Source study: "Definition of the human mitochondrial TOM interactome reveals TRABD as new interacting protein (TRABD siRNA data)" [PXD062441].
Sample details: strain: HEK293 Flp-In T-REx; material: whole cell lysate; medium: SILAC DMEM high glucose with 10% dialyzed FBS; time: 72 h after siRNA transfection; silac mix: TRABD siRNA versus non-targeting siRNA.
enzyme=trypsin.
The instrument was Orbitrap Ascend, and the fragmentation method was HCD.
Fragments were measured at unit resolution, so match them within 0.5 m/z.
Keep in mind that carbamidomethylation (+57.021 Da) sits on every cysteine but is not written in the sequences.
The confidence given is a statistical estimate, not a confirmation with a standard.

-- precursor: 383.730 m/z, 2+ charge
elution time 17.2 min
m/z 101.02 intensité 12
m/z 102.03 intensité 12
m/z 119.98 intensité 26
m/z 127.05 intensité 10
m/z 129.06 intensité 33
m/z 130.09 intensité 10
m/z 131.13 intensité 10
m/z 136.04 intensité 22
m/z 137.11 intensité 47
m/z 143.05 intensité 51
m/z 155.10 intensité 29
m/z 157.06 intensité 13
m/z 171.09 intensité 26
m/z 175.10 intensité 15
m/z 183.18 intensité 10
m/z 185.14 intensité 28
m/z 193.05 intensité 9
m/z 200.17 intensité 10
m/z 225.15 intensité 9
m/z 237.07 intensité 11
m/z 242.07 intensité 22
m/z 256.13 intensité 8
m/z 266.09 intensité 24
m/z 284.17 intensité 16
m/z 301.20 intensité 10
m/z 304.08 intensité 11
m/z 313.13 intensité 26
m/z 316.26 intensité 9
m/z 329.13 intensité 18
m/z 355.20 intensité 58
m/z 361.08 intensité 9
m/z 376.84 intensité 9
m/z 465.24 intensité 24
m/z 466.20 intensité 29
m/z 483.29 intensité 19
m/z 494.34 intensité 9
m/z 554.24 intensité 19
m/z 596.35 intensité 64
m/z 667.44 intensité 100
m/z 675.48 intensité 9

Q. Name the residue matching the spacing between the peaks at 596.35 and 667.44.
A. With a residue mass of 71.04, alanine (A) matches the gap of 71.09.

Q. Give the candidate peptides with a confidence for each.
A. VALQAEK(+8.01)
How sure: secure, 99%

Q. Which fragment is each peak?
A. {"137.11": "y1-H2O+", "143.05": "a2+", "155.10": "y1+", "171.09": "b2+", "256.13": "a3+", "266.09": "b3-H2O+ or y2-H2O+", "284.17": "y2+ or b3+", "355.20": "y3+", "465.24": "b5-H2O+ or y4-H2O+", "466.20": "y4-NH3+ or b5-NH3+", "483.29": "y4+ or b5+", "596.35": "y5+", "667.44": "y6+"}

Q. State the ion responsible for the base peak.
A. m/z 667.44: y6+, the last 6 residues (ALQAEK), charge 1+.

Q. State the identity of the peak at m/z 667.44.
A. That peak, m/z 667.44, is y6+: the last 6 residues (ALQAEK), charge 1+.

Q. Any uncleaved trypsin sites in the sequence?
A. The peptide contains none.

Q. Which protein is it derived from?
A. Pterin-4-alpha-carbinolamine dehydratase 2 (PCBD2, Q9H0N5), residues 80 to 86; the same sequence is also encoded elsewhere (other genes: 1).